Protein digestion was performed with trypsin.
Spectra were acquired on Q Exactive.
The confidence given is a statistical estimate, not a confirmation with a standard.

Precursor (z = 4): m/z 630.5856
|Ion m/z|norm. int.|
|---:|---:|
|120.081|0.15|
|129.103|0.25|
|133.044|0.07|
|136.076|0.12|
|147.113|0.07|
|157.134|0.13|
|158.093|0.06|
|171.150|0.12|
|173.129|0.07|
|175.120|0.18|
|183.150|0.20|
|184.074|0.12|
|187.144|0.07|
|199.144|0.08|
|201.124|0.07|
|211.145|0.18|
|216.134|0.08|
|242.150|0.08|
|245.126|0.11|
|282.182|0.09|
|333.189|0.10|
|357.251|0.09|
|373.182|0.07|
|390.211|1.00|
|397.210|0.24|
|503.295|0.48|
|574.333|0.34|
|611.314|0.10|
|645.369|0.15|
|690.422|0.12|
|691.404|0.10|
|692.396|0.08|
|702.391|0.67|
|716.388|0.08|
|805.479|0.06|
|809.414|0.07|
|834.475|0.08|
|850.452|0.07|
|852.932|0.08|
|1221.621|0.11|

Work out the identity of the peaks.
120.08 = imm F; 158.09 = y1-NH3; 173.13 = SL-CO internal; 175.12 = y1; 183.15 = LP-CO internal; 201.12 = SL internal; 211.15 = LP internal; 216.13 = b2; 242.15 = LGA internal; 245.13 = y2-NH3; 282.18 = PLA internal; 333.19 = y3; 373.18 = y4-NH3; 390.21 = y4; 397.21 = PLAD internal; 503.30 = y5; 574.33 = y6; 611.31 = b10²⁺; 645.37 = y7; 702.39 = y8; 716.39 = b12²⁺; 809.41 = b14²⁺; 852.93 = b15²⁺; 1221.62 = b10

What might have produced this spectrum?
#1 SKEEFDKIMLPLADSLGAAIGASR: very strong

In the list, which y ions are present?
y1, y3, y4, y5, y6, y7 and y8.

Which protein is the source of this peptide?
Probable electron transfer flavoprotein subunit alpha (NCU08004, Q7RVY2), residues 241 to 264.